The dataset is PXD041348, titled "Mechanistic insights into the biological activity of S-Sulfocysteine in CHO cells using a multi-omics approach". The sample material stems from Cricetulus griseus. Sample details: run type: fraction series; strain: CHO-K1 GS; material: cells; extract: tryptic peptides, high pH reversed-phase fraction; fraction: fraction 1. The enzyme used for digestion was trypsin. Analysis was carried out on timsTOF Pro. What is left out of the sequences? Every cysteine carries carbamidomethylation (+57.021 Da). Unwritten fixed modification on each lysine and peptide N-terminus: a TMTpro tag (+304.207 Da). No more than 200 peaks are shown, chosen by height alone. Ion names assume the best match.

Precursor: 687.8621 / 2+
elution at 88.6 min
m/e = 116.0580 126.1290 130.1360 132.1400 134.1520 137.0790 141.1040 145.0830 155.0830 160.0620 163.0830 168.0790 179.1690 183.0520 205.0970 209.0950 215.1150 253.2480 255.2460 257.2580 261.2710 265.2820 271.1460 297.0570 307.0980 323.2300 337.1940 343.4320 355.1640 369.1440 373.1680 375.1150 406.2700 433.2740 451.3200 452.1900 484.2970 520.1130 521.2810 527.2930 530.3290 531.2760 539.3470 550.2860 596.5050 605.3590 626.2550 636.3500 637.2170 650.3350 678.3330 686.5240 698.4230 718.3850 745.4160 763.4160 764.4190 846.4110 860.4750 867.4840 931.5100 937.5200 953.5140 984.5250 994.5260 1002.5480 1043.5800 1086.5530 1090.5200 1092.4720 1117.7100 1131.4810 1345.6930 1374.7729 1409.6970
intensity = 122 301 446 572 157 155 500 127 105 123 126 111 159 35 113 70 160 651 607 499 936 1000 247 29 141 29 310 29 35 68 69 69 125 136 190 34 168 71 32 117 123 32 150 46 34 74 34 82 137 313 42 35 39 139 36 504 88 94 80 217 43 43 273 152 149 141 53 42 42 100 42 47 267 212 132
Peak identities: 126.1290 = tag reporter, 130.1360 = tag reporter, 132.1400 = tag reporter, 134.1520 = tag reporter, 355.1640 = y_4-H2O, 373.1680 = y_4, 406.2700 = b_1, 521.2810 = b_2, 650.3350 = b_3, 745.4160 = b_4-H2O, 763.4160 = b_4, 764.4190 = b_4 isotope, 860.4750 = b_5, 931.5100 = b_6, 984.5250 = b_7-H2O, 1002.5480 = b_7
Top candidate: TDELPAAAPAD, 60%